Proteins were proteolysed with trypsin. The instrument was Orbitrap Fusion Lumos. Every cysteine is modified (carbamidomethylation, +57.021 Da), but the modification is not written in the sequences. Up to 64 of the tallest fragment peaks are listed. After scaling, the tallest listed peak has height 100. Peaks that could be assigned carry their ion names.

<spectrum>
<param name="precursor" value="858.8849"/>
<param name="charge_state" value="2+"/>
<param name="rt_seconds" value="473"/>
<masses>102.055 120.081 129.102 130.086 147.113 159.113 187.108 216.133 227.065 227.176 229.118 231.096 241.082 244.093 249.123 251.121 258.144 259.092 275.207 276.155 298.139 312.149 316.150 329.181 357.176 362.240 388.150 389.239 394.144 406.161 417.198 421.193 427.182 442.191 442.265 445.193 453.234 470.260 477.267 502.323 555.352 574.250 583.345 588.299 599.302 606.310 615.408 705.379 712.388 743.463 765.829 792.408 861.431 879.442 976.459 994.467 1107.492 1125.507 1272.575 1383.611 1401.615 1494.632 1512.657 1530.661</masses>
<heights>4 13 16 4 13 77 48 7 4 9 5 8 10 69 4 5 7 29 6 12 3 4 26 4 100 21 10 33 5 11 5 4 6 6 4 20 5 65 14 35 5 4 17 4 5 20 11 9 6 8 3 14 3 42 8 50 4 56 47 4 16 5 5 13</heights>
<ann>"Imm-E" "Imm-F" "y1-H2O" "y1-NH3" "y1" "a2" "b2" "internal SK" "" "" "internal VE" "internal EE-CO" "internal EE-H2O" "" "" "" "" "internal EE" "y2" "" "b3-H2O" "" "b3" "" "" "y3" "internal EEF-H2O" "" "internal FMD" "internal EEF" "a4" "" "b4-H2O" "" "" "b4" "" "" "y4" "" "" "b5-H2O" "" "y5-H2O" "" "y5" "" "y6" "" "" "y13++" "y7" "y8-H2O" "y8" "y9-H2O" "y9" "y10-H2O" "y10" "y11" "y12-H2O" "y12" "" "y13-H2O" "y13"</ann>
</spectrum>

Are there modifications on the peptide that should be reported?
No modifications to list.

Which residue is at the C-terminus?
K, that is, lysine.

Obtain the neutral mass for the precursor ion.
1715.755 Da, which is the difference m/z − 1.00728 multiplied by 2.

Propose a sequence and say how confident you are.
SVEEFMDSSVEDSKK - 99%

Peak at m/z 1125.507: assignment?
For m/z 1125.507, the assignment is y10: the last 10 residues (MDSSVEDSKK), charge 1+.

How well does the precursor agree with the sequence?
The calculated m/z comes out at 858.8853, for an error of -0.4 ppm.

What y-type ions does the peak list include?
y1, y2, y3, y4, y5, y6, y7, y8, y9, y10, y11, y12 and y13.

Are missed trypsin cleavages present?
1 altogether: after K14.